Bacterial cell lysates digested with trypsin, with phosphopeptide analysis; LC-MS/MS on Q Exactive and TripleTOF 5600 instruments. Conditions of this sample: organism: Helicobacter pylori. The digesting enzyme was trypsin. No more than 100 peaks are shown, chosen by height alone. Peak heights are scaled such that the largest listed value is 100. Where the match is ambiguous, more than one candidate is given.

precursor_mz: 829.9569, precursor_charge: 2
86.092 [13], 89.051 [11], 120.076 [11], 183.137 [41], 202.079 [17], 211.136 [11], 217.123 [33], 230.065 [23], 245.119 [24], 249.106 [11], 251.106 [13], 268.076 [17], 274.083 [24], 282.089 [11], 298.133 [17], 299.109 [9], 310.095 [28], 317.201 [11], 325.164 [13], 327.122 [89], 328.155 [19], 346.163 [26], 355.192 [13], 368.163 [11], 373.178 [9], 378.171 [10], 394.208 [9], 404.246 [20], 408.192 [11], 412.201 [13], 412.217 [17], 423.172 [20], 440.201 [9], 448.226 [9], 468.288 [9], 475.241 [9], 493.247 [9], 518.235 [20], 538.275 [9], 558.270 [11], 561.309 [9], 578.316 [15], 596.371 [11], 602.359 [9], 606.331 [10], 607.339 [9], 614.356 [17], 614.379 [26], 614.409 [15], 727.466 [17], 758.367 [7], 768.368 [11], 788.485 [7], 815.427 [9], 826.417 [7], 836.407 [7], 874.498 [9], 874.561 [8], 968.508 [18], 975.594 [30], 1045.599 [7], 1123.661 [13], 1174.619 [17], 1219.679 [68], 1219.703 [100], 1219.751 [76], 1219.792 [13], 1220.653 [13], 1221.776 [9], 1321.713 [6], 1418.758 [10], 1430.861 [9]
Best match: DNPIPFTFLPISGLK, very likely, 90%
Modifications: none
Formula: C80H123N17O21
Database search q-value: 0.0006
Observed mass: 1657.899 Da
Ion assignments: 202.079 a2 | 310.095 b3-17 | 327.122 b3 | 404.246 y4 | 596.371 y6-18 | 614.379 y6 | 727.466 y7 | 768.368 b7-17 | 975.594 y9 | 1219.703 y11